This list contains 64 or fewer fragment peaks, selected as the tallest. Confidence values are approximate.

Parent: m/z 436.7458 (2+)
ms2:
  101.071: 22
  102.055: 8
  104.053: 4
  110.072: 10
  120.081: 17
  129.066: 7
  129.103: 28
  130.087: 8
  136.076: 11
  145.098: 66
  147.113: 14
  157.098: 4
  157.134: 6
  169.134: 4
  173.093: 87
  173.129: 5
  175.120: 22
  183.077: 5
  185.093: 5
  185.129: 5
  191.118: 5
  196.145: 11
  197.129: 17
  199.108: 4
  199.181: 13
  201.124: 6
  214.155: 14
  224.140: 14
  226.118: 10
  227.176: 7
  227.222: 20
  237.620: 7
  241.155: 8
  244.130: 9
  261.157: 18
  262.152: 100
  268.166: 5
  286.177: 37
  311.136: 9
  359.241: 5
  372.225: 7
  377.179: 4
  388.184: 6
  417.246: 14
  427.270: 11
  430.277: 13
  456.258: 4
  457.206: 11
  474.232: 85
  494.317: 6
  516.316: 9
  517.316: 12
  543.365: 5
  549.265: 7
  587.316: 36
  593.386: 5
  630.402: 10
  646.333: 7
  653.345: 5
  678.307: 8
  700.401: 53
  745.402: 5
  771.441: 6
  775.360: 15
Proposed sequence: TALLPDSR
Certainty: confident, 99%
Molecular formula: C37H65N11O13 | Calculated monoisotopic mass: 871.4763 Da | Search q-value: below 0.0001 | From protein: Sideroflexin-2 isoform X1 (sfxn2, A0AC58GUY0) | Position in protein: 50-57 | Protein's organism: Danio rerio
Fragment matches: 145.098 a2; 157.134 int. AL-28; 173.093 b2; 175.120 y1; 185.129 int. AL; 199.181 int. LL-28; 227.176 int. LL; 237.620 y4^2; 262.152 y2; 268.166 b3-18; 286.177 b3; 377.179 y3; 457.206 y4-17; 474.232 y4; 587.316 y5; 700.401 y6; 771.441 y7

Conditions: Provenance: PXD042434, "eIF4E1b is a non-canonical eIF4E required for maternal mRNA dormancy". The origin of the sample is Danio rerio. The enzyme used for digestion was trypsin. The experiment used HCD for fragmentation.